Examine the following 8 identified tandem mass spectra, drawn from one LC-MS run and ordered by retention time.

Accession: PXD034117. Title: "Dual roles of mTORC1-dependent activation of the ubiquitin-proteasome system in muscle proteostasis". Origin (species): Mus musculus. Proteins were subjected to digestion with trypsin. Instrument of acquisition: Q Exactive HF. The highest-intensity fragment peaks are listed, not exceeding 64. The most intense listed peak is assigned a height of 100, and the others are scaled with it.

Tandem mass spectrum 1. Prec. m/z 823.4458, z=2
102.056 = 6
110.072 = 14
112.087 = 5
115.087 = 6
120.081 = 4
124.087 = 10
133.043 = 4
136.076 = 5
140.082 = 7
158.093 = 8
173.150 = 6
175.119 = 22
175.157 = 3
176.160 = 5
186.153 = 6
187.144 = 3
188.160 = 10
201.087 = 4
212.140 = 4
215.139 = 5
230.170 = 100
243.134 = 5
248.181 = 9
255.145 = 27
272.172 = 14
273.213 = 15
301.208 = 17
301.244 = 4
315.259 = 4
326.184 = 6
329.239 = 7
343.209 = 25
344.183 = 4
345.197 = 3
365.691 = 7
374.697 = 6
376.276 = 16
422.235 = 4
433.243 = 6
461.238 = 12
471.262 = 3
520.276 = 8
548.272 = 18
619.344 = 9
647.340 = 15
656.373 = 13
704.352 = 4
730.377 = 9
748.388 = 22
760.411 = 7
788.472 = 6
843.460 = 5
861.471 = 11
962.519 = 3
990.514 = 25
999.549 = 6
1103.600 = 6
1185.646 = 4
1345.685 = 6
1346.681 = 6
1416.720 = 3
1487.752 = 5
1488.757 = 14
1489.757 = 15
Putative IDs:
1. [TMT6plex]-AC[Carbamidomethyl]SVTLELAEAPR - firm
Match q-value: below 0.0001 | Order taken from the database: A9-E10
Annotated peaks:
102.056 = 6 (immonium E)
110.072 = 14 (?)
112.087 = 5 (immonium R-NH3)
115.087 = 6 (?)
120.081 = 4 (?)
124.087 = 10 (?)
133.043 = 4 (immonium C(cam))
136.076 = 5 (?)
140.082 = 7 (?)
158.093 = 8 (y1-NH3)
173.150 = 6 (?)
175.119 = 22 (y1)
175.157 = 3 (?)
176.160 = 5 (?)
186.153 = 6 (?)
187.144 = 3 (internal TL-CO)
188.160 = 10 (?)
201.087 = 4 (internal AE)
212.140 = 4 (?)
215.139 = 5 (internal TL)
230.170 = 100 (intact tag)
243.134 = 5 (internal LE)
248.181 = 9 (?)
255.145 = 27 (y2-NH3)
272.172 = 14 (y2)
273.213 = 15 (a1)
301.208 = 17 (b1)
301.244 = 4 (?)
315.259 = 4 (?)
326.184 = 6 (y3-NH3)
329.239 = 7 (?)
343.209 = 25 (y3)
344.183 = 4 (internal TLE)
345.197 = 3 (?)
365.691 = 7 (?)
374.697 = 6 (?)
376.276 = 16 (?)
422.235 = 4 (?)
433.243 = 6 (a2)
461.238 = 12 (b2)
471.262 = 3 (?)
520.276 = 8 (a3)
548.272 = 18 (b3)
619.344 = 9 (a4)
647.340 = 15 (b4)
656.373 = 13 (y6)
704.352 = 4 (?)
730.377 = 9 (b5-H2O)
748.388 = 22 (b5)
760.411 = 7 (?)
788.472 = 6 (?)
843.460 = 5 (b6-H2O)
861.471 = 11 (b6)
962.519 = 3 (a7)
990.514 = 25 (b7)
999.549 = 6 (y9)
1103.600 = 6 (b8)
1185.646 = 4 (y11)
1345.685 = 6 (y12)
1346.681 = 6 (y12 iso1)
1416.720 = 3 (?)
1487.752 = 5 (?)
1488.757 = 14 (?)
1489.757 = 15 (?)

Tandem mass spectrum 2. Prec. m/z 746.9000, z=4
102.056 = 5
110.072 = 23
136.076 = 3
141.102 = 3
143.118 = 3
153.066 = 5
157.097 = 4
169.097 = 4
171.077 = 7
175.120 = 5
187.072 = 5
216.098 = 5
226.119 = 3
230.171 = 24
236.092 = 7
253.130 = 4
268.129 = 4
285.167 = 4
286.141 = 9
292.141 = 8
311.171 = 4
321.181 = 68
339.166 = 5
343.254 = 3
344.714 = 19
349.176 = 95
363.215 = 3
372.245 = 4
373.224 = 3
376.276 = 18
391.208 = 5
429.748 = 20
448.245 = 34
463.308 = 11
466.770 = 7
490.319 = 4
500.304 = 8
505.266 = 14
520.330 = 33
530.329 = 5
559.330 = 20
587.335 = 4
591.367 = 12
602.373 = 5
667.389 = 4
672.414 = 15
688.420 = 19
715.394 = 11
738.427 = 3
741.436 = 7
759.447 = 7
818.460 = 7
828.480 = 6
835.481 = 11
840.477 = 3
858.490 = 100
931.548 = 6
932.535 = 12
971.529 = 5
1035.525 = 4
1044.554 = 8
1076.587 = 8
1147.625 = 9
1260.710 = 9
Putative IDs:
1. [TMT6plex]-ISEISM[Oxidation]EVAEPGHVLAGSPPAHLIER - firm
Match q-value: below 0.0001 | Order taken from the database: S2-E3, M6-E7, V8-V14, G17-S18, L23-E25
Annotated peaks:
102.056 = 5 (immonium E)
110.072 = 23 (immonium H)
136.076 = 3 (?)
141.102 = 3 (?)
143.118 = 3 (?)
153.066 = 5 (?)
157.097 = 4 (?)
169.097 = 4 (?)
171.077 = 7 (?)
175.120 = 5 (y1)
187.072 = 5 (?)
216.098 = 5 (internal AGS)
226.119 = 3 (?)
230.171 = 24 (intact tag)
236.092 = 7 (?)
253.130 = 4 (?)
268.129 = 4 (?)
285.167 = 4 (?)
286.141 = 9 (?)
292.141 = 8 (internal PGH)
311.171 = 4 (?)
321.181 = 68 (?)
339.166 = 5 (internal GSPP)
343.254 = 3 (b1)
344.714 = 19 (?)
349.176 = 95 (?)
363.215 = 3 (?)
372.245 = 4 (?)
373.224 = 3 (?)
376.276 = 18 (?)
391.208 = 5 (internal PGHV)
429.748 = 20 (?)
448.245 = 34 (?)
463.308 = 11 (?)
466.770 = 7 (y8^2)
490.319 = 4 (?)
500.304 = 8 (?)
505.266 = 14 (?)
520.330 = 33 (?)
530.329 = 5 (y4)
559.330 = 20 (b3)
587.335 = 4 (?)
591.367 = 12 (?)
602.373 = 5 (?)
667.389 = 4 (y5)
672.414 = 15 (b4)
688.420 = 19 (?)
715.394 = 11 (?)
738.427 = 3 (y6)
741.436 = 7 (b5-H2O)
759.447 = 7 (b5)
818.460 = 7 (y7-NH3)
828.480 = 6 (?)
835.481 = 11 (y7)
840.477 = 3 (?)
858.490 = 100 (?)
931.548 = 6 (?)
932.535 = 12 (y8)
971.529 = 5 (b7-CH4SO)
1035.525 = 4 (b7)
1044.554 = 8 (?)
1076.587 = 8 (y10)
1147.625 = 9 (y11)
1260.710 = 9 (y12)

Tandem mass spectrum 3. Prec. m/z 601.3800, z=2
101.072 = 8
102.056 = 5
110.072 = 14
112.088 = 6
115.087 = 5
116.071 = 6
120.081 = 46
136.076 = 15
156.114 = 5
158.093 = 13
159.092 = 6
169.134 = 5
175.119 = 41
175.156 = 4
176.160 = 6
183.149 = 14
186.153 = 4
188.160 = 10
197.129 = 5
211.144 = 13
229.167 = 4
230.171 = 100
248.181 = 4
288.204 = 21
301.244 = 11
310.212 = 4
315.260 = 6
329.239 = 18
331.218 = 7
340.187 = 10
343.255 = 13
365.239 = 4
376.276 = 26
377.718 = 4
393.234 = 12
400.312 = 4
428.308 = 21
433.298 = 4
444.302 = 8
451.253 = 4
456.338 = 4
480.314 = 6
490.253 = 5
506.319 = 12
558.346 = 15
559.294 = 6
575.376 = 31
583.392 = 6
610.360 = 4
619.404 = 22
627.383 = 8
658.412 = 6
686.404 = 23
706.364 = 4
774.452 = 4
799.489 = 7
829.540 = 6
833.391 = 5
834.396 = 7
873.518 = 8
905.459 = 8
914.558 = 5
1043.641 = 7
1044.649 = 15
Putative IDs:
1. [TMT6plex]-VVFPLELR - firm
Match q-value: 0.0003 | Order taken from the database: P4-E6
Annotated peaks:
101.072 = 8 (?)
102.056 = 5 (immonium E)
110.072 = 14 (?)
112.088 = 6 (immonium R-NH3)
115.087 = 5 (?)
116.071 = 6 (?)
120.081 = 46 (immonium F)
136.076 = 15 (?)
156.114 = 5 (?)
158.093 = 13 (y1-NH3)
159.092 = 6 (?)
169.134 = 5 (?)
175.119 = 41 (y1)
175.156 = 4 (?)
176.160 = 6 (?)
183.149 = 14 (?)
186.153 = 4 (?)
188.160 = 10 (?)
197.129 = 5 (?)
211.144 = 13 (?)
229.167 = 4 (?)
230.171 = 100 (intact tag)
248.181 = 4 (?)
288.204 = 21 (y2)
301.244 = 11 (a1)
310.212 = 4 (?)
315.260 = 6 (?)
329.239 = 18 (b1)
331.218 = 7 (?)
340.187 = 10 (internal PLE)
343.255 = 13 (?)
365.239 = 4 (?)
376.276 = 26 (?)
377.718 = 4 (?)
393.234 = 12 (?)
400.312 = 4 (a2)
428.308 = 21 (b2)
433.298 = 4 (?)
444.302 = 8 (?)
451.253 = 4 (?)
456.338 = 4 (?)
480.314 = 6 (?)
490.253 = 5 (?)
506.319 = 12 (?)
558.346 = 15 (?)
559.294 = 6 (?)
575.376 = 31 (b3)
583.392 = 6 (?)
610.360 = 4 (y5-NH3)
619.404 = 22 (?)
627.383 = 8 (y5)
658.412 = 6 (?)
686.404 = 23 (?)
706.364 = 4 (?)
774.452 = 4 (y6)
799.489 = 7 (?)
829.540 = 6 (?)
833.391 = 5 (?)
834.396 = 7 (?)
873.518 = 8 (y7)
905.459 = 8 (?)
914.558 = 5 (b6)
1043.641 = 7 (?)
1044.649 = 15 (?)

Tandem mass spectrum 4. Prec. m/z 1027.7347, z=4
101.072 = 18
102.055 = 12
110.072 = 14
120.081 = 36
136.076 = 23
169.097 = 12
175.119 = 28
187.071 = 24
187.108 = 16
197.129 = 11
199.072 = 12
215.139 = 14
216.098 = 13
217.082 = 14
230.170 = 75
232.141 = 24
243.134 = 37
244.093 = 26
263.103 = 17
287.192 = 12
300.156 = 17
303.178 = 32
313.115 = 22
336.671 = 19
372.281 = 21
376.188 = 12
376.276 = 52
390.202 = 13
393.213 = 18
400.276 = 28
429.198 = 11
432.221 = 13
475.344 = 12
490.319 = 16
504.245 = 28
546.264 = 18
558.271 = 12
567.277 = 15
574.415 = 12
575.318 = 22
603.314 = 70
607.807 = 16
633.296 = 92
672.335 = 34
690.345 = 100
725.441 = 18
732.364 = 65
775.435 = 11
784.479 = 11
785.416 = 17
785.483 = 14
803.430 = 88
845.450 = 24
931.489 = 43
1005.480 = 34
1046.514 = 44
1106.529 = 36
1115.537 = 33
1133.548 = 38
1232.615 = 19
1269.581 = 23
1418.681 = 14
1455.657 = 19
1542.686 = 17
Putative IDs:
1. [TMT6plex]-C[Carbamidomethyl]NVSLQDSVGELELFDVDTSQSGEYTC[Carbamidomethyl]IVSNEAGR - firm
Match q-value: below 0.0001 | Order taken from the database: G10-E11, L12-Q21, G23-E24
Annotated peaks:
101.072 = 18 (immonium Q)
102.055 = 12 (immonium E)
110.072 = 14 (?)
120.081 = 36 (immonium F)
136.076 = 23 (immonium Y)
169.097 = 12 (internal VS-H2O)
175.119 = 28 (y1)
187.071 = 24 (internal GE)
187.108 = 16 (internal VS)
197.129 = 11 (?)
199.072 = 12 (internal DT-H2O)
215.139 = 14 (internal EL-CO)
216.098 = 13 (internal SQ)
217.082 = 14 (internal DT)
230.170 = 75 (intact tag)
232.141 = 24 (y2)
243.134 = 37 (internal EL)
244.093 = 26 (internal QD)
263.103 = 17 (internal FD)
287.192 = 12 (?)
300.156 = 17 (internal GEL)
303.178 = 32 (y3)
313.115 = 22 (?)
336.671 = 19 (?)
372.281 = 21 (?)
376.188 = 12 (internal LFD)
376.276 = 52 (?)
390.202 = 13 (b1)
393.213 = 18 (?)
400.276 = 28 (?)
429.198 = 11 (internal GELE)
432.221 = 13 (y4)
475.344 = 12 (?)
490.319 = 16 (?)
504.245 = 28 (b2)
546.264 = 18 (y5)
558.271 = 12 (?)
567.277 = 15 (?)
574.415 = 12 (?)
575.318 = 22 (a3)
603.314 = 70 (b3)
607.807 = 16 (?)
633.296 = 92 (y6)
672.335 = 34 (b4-H2O)
690.345 = 100 (b4)
725.441 = 18 (?)
732.364 = 65 (y7)
775.435 = 11 (a5)
784.479 = 11 (?)
785.416 = 17 (b5-H2O)
785.483 = 14 (?)
803.430 = 88 (b5)
845.450 = 24 (y8)
931.489 = 43 (b6)
1005.480 = 34 (y9)
1046.514 = 44 (b7)
1106.529 = 36 (y10)
1115.537 = 33 (b8-H2O)
1133.548 = 38 (b8)
1232.615 = 19 (b9)
1269.581 = 23 (y11)
1418.681 = 14 (b11)
1455.657 = 19 (y13)
1542.686 = 17 (y14)

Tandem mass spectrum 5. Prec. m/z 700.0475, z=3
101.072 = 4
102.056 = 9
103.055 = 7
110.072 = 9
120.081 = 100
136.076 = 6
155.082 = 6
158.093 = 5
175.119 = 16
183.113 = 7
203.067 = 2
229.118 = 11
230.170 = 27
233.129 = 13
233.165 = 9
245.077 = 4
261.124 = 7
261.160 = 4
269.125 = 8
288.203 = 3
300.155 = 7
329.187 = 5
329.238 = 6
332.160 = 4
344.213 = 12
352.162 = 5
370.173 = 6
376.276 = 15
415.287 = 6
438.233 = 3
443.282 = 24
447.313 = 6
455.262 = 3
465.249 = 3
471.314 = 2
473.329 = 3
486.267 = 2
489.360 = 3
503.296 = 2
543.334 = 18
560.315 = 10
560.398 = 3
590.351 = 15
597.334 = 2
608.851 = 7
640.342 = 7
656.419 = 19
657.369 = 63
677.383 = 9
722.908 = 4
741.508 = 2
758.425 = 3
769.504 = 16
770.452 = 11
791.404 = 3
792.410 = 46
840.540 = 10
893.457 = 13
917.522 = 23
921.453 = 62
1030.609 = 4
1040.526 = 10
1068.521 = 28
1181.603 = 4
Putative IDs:
1. [TMT6plex]-NVFSDEFIFLPGNTLR - firm
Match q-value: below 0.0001 | Order taken from the database: N13-T14
Annotated peaks:
101.072 = 4 (?)
102.056 = 9 (immonium E)
103.055 = 7 (?)
110.072 = 9 (?)
120.081 = 100 (immonium F)
136.076 = 6 (?)
155.082 = 6 (internal PG)
158.093 = 5 (y1-NH3)
175.119 = 16 (y1)
183.113 = 7 (?)
203.067 = 2 (internal SD)
229.118 = 11 (?)
230.170 = 27 (intact tag)
233.129 = 13 (?)
233.165 = 9 (internal FI-CO)
245.077 = 4 (internal DE)
261.124 = 7 (?)
261.160 = 4 (internal FI)
269.125 = 8 (internal PGN)
288.203 = 3 (y2)
300.155 = 7 (?)
329.187 = 5 (y6^2)
329.238 = 6 (?)
332.160 = 4 (?)
344.213 = 12 (b1)
352.162 = 5 (?)
370.173 = 6 (internal PGNT)
376.276 = 15 (?)
415.287 = 6 (a2)
438.233 = 3 (?)
443.282 = 24 (b2)
447.313 = 6 (?)
455.262 = 3 (?)
465.249 = 3 (?)
471.314 = 2 (?)
473.329 = 3 (?)
486.267 = 2 (y4-NH3)
489.360 = 3 (?)
503.296 = 2 (y4)
543.334 = 18 (?)
560.315 = 10 (y5)
560.398 = 3 (?)
590.351 = 15 (b3)
597.334 = 2 (?)
608.851 = 7 (?)
640.342 = 7 (y6-NH3)
656.419 = 19 (?)
657.369 = 63 (y6)
677.383 = 9 (b4)
722.908 = 4 (?)
741.508 = 2 (?)
758.425 = 3 (?)
769.504 = 16 (?)
770.452 = 11 (y7)
791.404 = 3 (?)
792.410 = 46 (b5)
840.540 = 10 (?)
893.457 = 13 (a6)
917.522 = 23 (y8)
921.453 = 62 (b6)
1030.609 = 4 (y9)
1040.526 = 10 (a7)
1068.521 = 28 (b7)
1181.603 = 4 (b8)

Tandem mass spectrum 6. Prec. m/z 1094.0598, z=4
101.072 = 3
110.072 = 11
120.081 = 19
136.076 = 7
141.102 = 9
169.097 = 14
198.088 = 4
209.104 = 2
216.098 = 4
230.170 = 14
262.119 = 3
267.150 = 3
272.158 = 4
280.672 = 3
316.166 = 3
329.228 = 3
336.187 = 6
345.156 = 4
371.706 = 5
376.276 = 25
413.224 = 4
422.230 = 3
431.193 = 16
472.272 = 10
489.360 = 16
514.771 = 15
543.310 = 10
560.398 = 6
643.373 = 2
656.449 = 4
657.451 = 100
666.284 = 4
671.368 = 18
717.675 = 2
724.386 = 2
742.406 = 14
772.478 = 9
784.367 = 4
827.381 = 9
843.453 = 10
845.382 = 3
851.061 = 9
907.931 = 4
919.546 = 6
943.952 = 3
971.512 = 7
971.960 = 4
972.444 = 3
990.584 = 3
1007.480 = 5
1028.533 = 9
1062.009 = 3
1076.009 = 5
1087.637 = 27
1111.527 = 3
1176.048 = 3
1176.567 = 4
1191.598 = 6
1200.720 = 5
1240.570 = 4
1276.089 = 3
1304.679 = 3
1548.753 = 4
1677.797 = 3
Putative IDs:
1. [TMT6plex]-GGQAQATQGYLEDEHAGAHAEEAFFNTILPAFDPALK[TMT6plex] - firm
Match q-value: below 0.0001 | Order taken from the database: G1-Q3, E12-D13, A16-G17, F24-I28
Annotated peaks:
101.072 = 3 (immonium Q)
110.072 = 11 (immonium H)
120.081 = 19 (immonium F)
136.076 = 7 (immonium Y)
141.102 = 9 (internal PA-CO)
169.097 = 14 (internal PA)
198.088 = 4 (internal NT-H2O)
209.104 = 2 (internal HA)
216.098 = 4 (internal NT)
230.170 = 14 (intact tag)
262.119 = 3 (internal FN)
267.150 = 3 (?)
272.158 = 4 (?)
280.672 = 3 (?)
316.166 = 3 (internal PAF)
329.228 = 3 (y4^2)
336.187 = 6 (?)
345.156 = 4 (?)
371.706 = 5 (?)
376.276 = 25 (y1)
413.224 = 4 (?)
422.230 = 3 (?)
431.193 = 16 (internal PAFD)
472.272 = 10 (b3)
489.360 = 16 (y2)
514.771 = 15 (?)
543.310 = 10 (b4)
560.398 = 6 (y3)
643.373 = 2 (a5)
656.449 = 4 (?)
657.451 = 100 (y4)
666.284 = 4 (?)
671.368 = 18 (b5)
717.675 = 2 (b19^3)
724.386 = 2 (?)
742.406 = 14 (b6)
772.478 = 9 (y5)
784.367 = 4 (b21^3)
827.381 = 9 (b22^3)
843.453 = 10 (b7)
845.382 = 3 (?)
851.061 = 9 (b23^3)
907.931 = 4 (b15^2)
919.546 = 6 (y6)
943.952 = 3 (?)
971.512 = 7 (b8)
971.960 = 4 (b17^2)
972.444 = 3 (?)
990.584 = 3 (y7)
1007.480 = 5 (b18^2)
1028.533 = 9 (b9)
1062.009 = 3 (?)
1076.009 = 5 (b19^2)
1087.637 = 27 (y8)
1111.527 = 3 (b20^2)
1176.048 = 3 (b21^2)
1176.567 = 4 (?)
1191.598 = 6 (b10)
1200.720 = 5 (y9)
1240.570 = 4 (b22^2)
1276.089 = 3 (b23^2)
1304.679 = 3 (b11)
1548.753 = 4 (b13)
1677.797 = 3 (b14)

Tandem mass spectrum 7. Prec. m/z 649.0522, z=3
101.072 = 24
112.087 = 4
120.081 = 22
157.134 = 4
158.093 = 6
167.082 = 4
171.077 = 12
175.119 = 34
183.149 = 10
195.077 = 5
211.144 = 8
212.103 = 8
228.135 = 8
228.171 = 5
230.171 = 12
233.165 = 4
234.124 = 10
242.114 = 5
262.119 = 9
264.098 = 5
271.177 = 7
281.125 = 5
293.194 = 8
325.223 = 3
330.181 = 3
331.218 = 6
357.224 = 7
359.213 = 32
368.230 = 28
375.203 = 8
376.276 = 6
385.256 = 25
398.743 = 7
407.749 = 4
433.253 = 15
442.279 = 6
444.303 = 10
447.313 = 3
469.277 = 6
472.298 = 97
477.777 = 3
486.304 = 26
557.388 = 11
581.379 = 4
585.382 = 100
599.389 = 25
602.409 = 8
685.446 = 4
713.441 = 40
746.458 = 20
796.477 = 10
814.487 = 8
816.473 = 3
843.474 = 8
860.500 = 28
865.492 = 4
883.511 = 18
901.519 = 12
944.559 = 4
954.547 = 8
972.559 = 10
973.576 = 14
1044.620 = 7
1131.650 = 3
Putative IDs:
1. [TMT6plex]-ELIQTSALNFLTPLR - firm
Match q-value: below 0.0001 | Order taken from the database: P13-L14
Annotated peaks:
101.072 = 24 (immonium Q)
112.087 = 4 (immonium R-NH3)
120.081 = 22 (immonium F)
157.134 = 4 (?)
158.093 = 6 (y1-NH3)
167.082 = 4 (?)
171.077 = 12 (?)
175.119 = 34 (y1)
183.149 = 10 (internal PL-CO)
195.077 = 5 (?)
211.144 = 8 (internal PL)
212.103 = 8 (?)
228.135 = 8 (internal LN)
228.171 = 5 (?)
230.171 = 12 (intact tag)
233.165 = 4 (?)
234.124 = 10 (internal NF-CO)
242.114 = 5 (?)
262.119 = 9 (internal NF)
264.098 = 5 (?)
271.177 = 7 (y2-NH3)
281.125 = 5 (?)
293.194 = 8 (?)
325.223 = 3 (?)
330.181 = 3 (?)
331.218 = 6 (a1)
357.224 = 7 (?)
359.213 = 32 (b1)
368.230 = 28 (y3-NH3)
375.203 = 8 (internal LNF)
376.276 = 6 (?)
385.256 = 25 (y3)
398.743 = 7 (?)
407.749 = 4 (?)
433.253 = 15 (?)
442.279 = 6 (?)
444.303 = 10 (a2)
447.313 = 3 (?)
469.277 = 6 (y4-NH3)
472.298 = 97 (b2)
477.777 = 3 (?)
486.304 = 26 (y4)
557.388 = 11 (a3)
581.379 = 4 (y5-H2O)
585.382 = 100 (b3)
599.389 = 25 (y5)
602.409 = 8 (?)
685.446 = 4 (a4)
713.441 = 40 (b4)
746.458 = 20 (y6)
796.477 = 10 (b5-H2O)
814.487 = 8 (b5)
816.473 = 3 (?)
843.474 = 8 (y7-NH3)
860.500 = 28 (y7)
865.492 = 4 (?)
883.511 = 18 (b6-H2O)
901.519 = 12 (b6)
944.559 = 4 (a7)
954.547 = 8 (b7-H2O)
972.559 = 10 (b7)
973.576 = 14 (y8)
1044.620 = 7 (y9)
1131.650 = 3 (y10)

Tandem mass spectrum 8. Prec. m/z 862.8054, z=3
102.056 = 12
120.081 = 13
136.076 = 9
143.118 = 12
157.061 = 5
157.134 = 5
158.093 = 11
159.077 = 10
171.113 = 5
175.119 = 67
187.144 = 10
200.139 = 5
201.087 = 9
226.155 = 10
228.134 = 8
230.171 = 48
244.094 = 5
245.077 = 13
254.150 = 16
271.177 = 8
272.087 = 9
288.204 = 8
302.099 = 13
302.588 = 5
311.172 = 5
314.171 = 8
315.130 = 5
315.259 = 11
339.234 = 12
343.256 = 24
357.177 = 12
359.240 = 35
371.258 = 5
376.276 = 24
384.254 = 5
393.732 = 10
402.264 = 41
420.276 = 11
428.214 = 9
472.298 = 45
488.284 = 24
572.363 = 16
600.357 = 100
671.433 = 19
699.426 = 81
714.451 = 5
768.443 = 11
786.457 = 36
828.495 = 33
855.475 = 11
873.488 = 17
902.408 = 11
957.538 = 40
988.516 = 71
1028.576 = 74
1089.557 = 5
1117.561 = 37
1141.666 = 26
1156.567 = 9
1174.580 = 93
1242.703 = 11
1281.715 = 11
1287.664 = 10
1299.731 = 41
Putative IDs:
1. [TMT6plex]-LEQVSSDEGIGTLAENLLEALR - firm
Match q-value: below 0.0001 | Order taken from the database: none
Annotated peaks:
102.056 = 12 (immonium E)
120.081 = 13 (?)
136.076 = 9 (?)
143.118 = 12 (internal GI-CO)
157.061 = 5 (?)
157.134 = 5 (?)
158.093 = 11 (y1-NH3)
159.077 = 10 (internal GT)
171.113 = 5 (internal GI)
175.119 = 67 (y1)
187.144 = 10 (?)
200.139 = 5 (internal QV-CO)
201.087 = 9 (internal AE)
226.155 = 10 (?)
228.134 = 8 (internal QV)
230.171 = 48 (intact tag)
244.094 = 5 (internal EN)
245.077 = 13 (internal DE)
254.150 = 16 (?)
271.177 = 8 (y2-NH3)
272.087 = 9 (?)
288.204 = 8 (y2)
302.099 = 13 (internal DEG)
302.588 = 5 (?)
311.172 = 5 (?)
314.171 = 8 (internal LAE)
315.130 = 5 (internal AEN)
315.259 = 11 (a1)
339.234 = 12 (?)
343.256 = 24 (b1)
357.177 = 12 (internal EQV)
359.240 = 35 (y3)
371.258 = 5 (?)
376.276 = 24 (?)
384.254 = 5 (?)
393.732 = 10 (?)
402.264 = 41 (?)
420.276 = 11 (?)
428.214 = 9 (internal LAEN)
472.298 = 45 (b2)
488.284 = 24 (y4)
572.363 = 16 (a3)
600.357 = 100 (b3)
671.433 = 19 (a4)
699.426 = 81 (b4)
714.451 = 5 (y6)
768.443 = 11 (b5-H2O)
786.457 = 36 (b5)
828.495 = 33 (y7)
855.475 = 11 (b6-H2O)
873.488 = 17 (b6)
902.408 = 11 (?)
957.538 = 40 (y8)
988.516 = 71 (b7)
1028.576 = 74 (y9)
1089.557 = 5 (a8)
1117.561 = 37 (b8)
1141.666 = 26 (y10)
1156.567 = 9 (b9-H2O)
1174.580 = 93 (b9)
1242.703 = 11 (y11)
1281.715 = 11 (y12-H2O)
1287.664 = 10 (b10)
1299.731 = 41 (y12)